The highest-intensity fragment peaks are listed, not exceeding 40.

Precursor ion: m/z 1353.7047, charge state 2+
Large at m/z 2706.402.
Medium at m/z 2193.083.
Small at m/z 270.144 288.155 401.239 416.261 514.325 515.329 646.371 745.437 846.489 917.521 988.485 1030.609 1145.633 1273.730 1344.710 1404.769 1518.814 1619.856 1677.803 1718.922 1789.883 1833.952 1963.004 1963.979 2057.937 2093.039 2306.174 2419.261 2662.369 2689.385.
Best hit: SSLLITEEDVTNMKDLATVMVLQR
Conf.: almost certain
Elemental formula: C115H200N30O40S2; Calculated mass: 2705.3980 Da; Precursor mass error: -1.1 ppm; Share of listed intensity explained: 93%; Bonds covered: 18 of 23; Organism: Nematostella vectensis; Neutral mass: 2705.395 Da
Labelled peaks:
416.261 → y3
515.329 → y4
646.371 → y5
745.437 → y6
846.489 → y7
917.521 → y8
1030.609 → y9
1145.633 → y10
1273.730 → y11
1404.769 → y12
1518.814 → y13
1619.856 → y14
1718.922 → y15
1833.952 → y16
1963.004 → y17
2193.083 → y19
2306.174 → y20
2419.261 → y21
288.155 → b3
401.239 → b4
514.325 → b5
988.485 → b9
1789.883 → b16
270.144 → b3-H2O
1344.710 → precursor-H2O 2+
2706.402 → precursor

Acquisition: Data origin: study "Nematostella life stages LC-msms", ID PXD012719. Sample from Nematostella vectensis. The protease here was trypsin. Data were collected on Q Exactive. Where isotope peaks gave a fragment's charge, it was converted to its singly charged m/z.